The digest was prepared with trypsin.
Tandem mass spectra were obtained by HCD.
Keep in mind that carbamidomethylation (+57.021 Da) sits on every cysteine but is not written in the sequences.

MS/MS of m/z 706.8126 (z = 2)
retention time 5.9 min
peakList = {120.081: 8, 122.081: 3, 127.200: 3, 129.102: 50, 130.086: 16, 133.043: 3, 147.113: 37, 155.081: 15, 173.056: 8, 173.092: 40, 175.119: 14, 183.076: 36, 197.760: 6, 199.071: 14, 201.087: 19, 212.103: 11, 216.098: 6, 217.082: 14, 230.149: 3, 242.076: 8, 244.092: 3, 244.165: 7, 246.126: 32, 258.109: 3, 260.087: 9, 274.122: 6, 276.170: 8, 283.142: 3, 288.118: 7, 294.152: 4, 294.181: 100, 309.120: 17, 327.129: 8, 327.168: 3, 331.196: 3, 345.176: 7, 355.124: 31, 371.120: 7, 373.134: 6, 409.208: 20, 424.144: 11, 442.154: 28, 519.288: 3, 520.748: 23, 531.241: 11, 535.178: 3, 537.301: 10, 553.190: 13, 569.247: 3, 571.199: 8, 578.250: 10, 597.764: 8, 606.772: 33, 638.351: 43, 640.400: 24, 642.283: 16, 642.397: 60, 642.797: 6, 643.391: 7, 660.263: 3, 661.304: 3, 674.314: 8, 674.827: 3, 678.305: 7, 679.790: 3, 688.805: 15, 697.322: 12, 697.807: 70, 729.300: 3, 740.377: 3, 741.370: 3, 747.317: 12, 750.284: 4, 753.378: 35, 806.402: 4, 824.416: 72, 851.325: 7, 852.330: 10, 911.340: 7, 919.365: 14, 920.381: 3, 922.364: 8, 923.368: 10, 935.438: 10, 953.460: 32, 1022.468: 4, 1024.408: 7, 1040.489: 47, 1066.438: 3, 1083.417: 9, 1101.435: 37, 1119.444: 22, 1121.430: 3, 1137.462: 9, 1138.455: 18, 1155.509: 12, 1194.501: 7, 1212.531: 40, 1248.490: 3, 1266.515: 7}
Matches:
#1 EAGDSEADTKDFK | confident
Monoisotopic mass: 1411.6103 Da
Precursor mass error: +0.2 ppm
Intensity explained: 66%
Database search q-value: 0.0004
Order not shown by the fragments: E1-A2
Explained peaks: 294.181 (y_2), 824.416 (y_7), 697.807 (p-H2O++), 129.102 (y_1-H2O), 1040.489 (y_9), 638.351 (y_5), 1212.531 (y_11), 173.092 (a_2), 147.113 (y_1), 1101.435 (b_11-H2O), 183.076 (b_2-H2O), 753.378 (y_6), 606.772 (y_11++), 953.460 (y_8), 355.124 (b_4-H2O), 442.154 (b_5-H2O), 520.748 (y_9++), 1119.444 (b_11), 409.208 (y_3), 201.087 (b_2), 130.086 (y_1-NH3), 217.082 (internal-SE), 199.071 (internal-SE-H2O), 1155.509 (y_10), 537.301 (y_4), 935.438 (y_8-H2O), 260.087 (internal-GDS), 597.764 (y_11-H2O++), 173.056 (internal-GD), 120.081 (immonium F), 276.170 (y_2-H2O), 242.076 (internal-GDS-H2O), 571.199 (b_6-H2O), 1266.515 (b_12), 288.118 (internal-SEA), 345.176 (internal-DTK), 373.134 (b_4), 806.402 (y_7-H2O), 230.149 (internal-TK), 327.168 (internal-DTK-H2O), 258.109 (b_3), 519.288 (y_4-H2O), 244.092 (internal-AGD), 1248.490 (b_12-H2O)